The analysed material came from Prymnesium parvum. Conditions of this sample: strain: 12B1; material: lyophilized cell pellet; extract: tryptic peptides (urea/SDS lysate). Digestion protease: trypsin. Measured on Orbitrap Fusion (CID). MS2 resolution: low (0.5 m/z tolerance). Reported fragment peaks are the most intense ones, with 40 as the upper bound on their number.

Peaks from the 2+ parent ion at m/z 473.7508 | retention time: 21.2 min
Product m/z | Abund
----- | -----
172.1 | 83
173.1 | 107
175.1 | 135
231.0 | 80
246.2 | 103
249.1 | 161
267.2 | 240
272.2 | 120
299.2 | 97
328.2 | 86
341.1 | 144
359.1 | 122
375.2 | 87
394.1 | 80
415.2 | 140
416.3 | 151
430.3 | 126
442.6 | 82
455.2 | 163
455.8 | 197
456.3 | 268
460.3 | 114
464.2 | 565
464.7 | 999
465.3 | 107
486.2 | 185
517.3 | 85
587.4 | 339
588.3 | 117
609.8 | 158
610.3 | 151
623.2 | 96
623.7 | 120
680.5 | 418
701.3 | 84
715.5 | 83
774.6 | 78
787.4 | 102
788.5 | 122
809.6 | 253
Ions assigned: y2 (246.2), y5 (517.3), y6 (680.5), y7 (809.6), b2 (267.2), b3 (430.3), b6 (701.3), b2-H2O (249.1), p-H2O++ (464.7)
Shortlist:
* HEYAVTVK [high]
Chemical formula: C43H67N11O13; Calculated monoisotopic mass: 945.4920 Da; Bond coverage: 4 of 7; Species: Prymnesium parvum; Neutral mass: 945.487 Da; Stretches of unproven order: A4-T6, V7-K8